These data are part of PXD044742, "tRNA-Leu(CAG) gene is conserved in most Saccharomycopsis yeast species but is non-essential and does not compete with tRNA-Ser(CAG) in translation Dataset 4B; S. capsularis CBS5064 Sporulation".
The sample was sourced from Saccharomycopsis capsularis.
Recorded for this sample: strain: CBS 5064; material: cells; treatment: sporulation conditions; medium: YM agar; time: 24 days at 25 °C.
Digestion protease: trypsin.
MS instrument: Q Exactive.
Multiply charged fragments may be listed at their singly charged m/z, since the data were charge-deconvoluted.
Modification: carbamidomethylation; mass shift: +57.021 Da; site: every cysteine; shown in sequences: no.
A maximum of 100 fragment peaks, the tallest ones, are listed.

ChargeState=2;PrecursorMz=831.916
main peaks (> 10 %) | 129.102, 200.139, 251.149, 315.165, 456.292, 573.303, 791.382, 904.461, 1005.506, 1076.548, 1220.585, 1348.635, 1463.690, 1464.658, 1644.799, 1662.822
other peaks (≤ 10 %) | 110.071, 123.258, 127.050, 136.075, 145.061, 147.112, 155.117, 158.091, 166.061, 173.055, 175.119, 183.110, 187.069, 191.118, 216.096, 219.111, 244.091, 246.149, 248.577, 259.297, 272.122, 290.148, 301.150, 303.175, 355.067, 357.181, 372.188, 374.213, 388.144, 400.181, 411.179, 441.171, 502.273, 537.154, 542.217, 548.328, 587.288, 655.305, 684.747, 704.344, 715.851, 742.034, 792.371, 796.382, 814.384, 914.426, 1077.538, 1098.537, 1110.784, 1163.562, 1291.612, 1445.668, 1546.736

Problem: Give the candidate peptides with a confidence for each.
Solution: AKN(deam)GAGSATLSMAQAGAR, 0.99

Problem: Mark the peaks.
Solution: precursor at 1662.822, y8 at 791.382, y10 at 1005.506, y13 at 1220.585, b2 at 200.139, y9 at 904.461, y16 at 1463.690, y11 at 1076.548, y6 at 573.303, b3 at 315.165, y7 at 704.344, y12 at 1163.562, y17²⁺ at 796.382, y3 at 303.175, y1 at 175.119, y4 at 374.213, b4 at 372.188, AGS internal at 216.096, b2-NH3 at 183.110, N(deam)GA internal at 244.091, y16-H2O at 1445.668, KN(deam)G internal at 301.150, y5 at 502.273, y4-NH3 at 357.181, b7 at 587.288, y1-NH3 at 158.091